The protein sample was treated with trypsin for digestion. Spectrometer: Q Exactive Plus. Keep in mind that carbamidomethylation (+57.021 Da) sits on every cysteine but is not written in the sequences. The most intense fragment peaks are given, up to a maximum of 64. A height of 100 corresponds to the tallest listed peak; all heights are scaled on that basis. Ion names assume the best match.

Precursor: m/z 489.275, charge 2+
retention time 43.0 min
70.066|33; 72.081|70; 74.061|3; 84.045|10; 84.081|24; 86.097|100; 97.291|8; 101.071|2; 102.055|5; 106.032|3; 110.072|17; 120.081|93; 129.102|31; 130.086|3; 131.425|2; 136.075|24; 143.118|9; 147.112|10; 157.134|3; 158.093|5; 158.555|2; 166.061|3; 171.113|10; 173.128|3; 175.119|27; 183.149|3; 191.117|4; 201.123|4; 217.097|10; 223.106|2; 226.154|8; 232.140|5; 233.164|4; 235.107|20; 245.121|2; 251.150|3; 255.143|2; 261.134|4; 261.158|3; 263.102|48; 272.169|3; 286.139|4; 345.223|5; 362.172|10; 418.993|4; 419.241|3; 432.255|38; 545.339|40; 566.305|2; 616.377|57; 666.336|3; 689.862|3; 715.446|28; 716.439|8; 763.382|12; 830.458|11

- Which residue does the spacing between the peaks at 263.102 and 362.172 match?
  With a residue mass of 99.068, valine (V) matches the gap of 99.070.

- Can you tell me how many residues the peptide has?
  Peptide length = 9 residues.

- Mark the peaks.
  72.08	imm(V)
86.10	imm(L/I)
120.08	imm(F)
143.12	int. VA-CO
158.09	y1-NH3+
171.11	int. VA
173.13	int. LS-CO
175.12	y1+
201.12	int. LS
232.14	y2+
235.11	a2+
263.10	b2+
286.14	int. DVA
345.22	y3+
362.17	b3+
432.26	y4+
545.34	y5+
616.38	y6+
715.45	y7+

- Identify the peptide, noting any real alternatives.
  FDVALSLGR - very high, 99%

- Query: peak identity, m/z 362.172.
  That's b3+ at m/z 362.172, in other words the first 3 residues (FDV), charge 1+.

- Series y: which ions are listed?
  y1, y2, y3, y4, y5, y6 and y7.

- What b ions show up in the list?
  b2 and b3.